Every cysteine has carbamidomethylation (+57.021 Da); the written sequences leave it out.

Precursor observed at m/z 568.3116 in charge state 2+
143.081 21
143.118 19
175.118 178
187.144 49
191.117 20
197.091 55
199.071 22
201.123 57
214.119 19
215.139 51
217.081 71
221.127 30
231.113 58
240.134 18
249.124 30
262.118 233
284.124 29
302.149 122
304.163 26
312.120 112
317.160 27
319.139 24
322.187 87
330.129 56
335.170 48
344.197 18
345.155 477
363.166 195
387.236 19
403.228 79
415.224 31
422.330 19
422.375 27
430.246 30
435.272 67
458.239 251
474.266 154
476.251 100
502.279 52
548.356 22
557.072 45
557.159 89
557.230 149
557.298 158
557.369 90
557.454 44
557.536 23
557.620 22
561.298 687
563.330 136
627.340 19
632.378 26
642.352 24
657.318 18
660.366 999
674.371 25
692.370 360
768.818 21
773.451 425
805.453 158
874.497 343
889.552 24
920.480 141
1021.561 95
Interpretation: [Carbamyl]-AFTLVSAVER (very strong)
Calculated monoisotopic mass: 1134.6033 Da; Bond coverage: 9 of 9; From protein: Transforming growth factor-beta receptor-associated protein 1 (TGFBRAP1, Q8WUH2); Position in protein: 6-15; Taxon: Homo sapiens; Measured neutral mass: 1134.609 Da
Explained peaks: 660.366 y6, 561.298 y5, 345.155 b3-18, 773.451 y7, 874.497 y8, 458.239 b4-18, 262.118 b2, 363.166 b3, 175.118 y1, 474.266 y4, 476.251 b4, 1021.561 y9, 403.228 y3, 231.113 internal FT-18, 502.279 y9-18^2+, 215.139 internal TL, 187.144 internal TL-28, 335.170 a3, 221.127 internal FT-28, 249.124 internal FT, 304.163 y2, 642.352 y6-18

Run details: Material from Homo sapiens was analysed. The proteins had been digested by trypsin. Fragmentation mode: HCD.